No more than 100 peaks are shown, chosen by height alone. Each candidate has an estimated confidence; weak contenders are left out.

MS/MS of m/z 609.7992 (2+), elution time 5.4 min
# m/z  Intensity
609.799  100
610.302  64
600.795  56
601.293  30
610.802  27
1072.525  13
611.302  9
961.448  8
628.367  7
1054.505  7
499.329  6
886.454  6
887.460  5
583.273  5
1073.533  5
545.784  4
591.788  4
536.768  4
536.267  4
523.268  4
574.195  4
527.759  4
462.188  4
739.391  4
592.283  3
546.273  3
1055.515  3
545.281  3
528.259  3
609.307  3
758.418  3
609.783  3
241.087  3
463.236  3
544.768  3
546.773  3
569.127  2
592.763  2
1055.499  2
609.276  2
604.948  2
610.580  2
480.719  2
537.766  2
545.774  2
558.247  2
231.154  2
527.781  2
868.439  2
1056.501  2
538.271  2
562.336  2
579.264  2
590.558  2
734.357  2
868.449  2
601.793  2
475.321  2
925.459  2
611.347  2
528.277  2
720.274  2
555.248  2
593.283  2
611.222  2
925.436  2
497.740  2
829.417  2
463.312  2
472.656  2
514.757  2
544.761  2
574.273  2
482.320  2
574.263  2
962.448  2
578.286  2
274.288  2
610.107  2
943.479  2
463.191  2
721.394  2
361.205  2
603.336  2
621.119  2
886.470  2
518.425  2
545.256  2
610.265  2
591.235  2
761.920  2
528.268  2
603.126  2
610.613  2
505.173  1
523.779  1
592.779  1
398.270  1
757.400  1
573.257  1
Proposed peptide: EKKLEEEGEQ
Conf.: very strong, 99%
Lower-ranked matches: n/a
PTMs: none; Monoisotopic mass: 1217.5776 Da; Mass error: +5.2 ppm; Bond coverage: 8 of 9; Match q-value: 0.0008; Protein match: Sterol carrier protein 2 (Scp2, P32020); Residues: 441-450; Neutral mass: 1217.584 Da; Order not shown by the fragments: K3-L4
Interpreted peaks: y4 at 462.188, y4 isotope at 463.191, b8-H2O++ at 463.236, b4 at 499.329, b9-H2O++ at 527.759, b9-H2O++ isotope at 528.259, y9-H2O++ at 536.267, b9++ at 536.768, y9++ at 545.281, y9++ isotope at 545.784, y5-NH3 at 574.195, y5 at 591.235, p-H2O++ at 600.795, p-H2O++ isotope at 601.293, p-H2O++ 2nd isotope at 601.793, p++ at 609.799, p++ isotope at 610.302, p++ 2nd isotope at 610.802, p++ 3rd isotope at 611.302, b5 at 628.367, y6 at 720.274, b6-H2O at 739.391, b6 at 757.400, b7-H2O at 868.439, b7 at 886.454, b7 isotope at 887.460, b8-H2O at 925.459, b8 at 943.479, y8 at 961.448, y8 isotope at 962.448, b9-H2O at 1054.505, b9-H2O isotope at 1055.499, b9-H2O isotope at 1055.515, b9-H2O 2nd isotope at 1056.501, b9 at 1072.525, b9 isotope at 1073.533

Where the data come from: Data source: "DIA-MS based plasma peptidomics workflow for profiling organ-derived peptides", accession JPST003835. Sample organism: Mus musculus. The sample: material: liver; extract: endogenous peptide extract. Digestion protocol: none (no protease). Note that the instrument was timsTOF HT.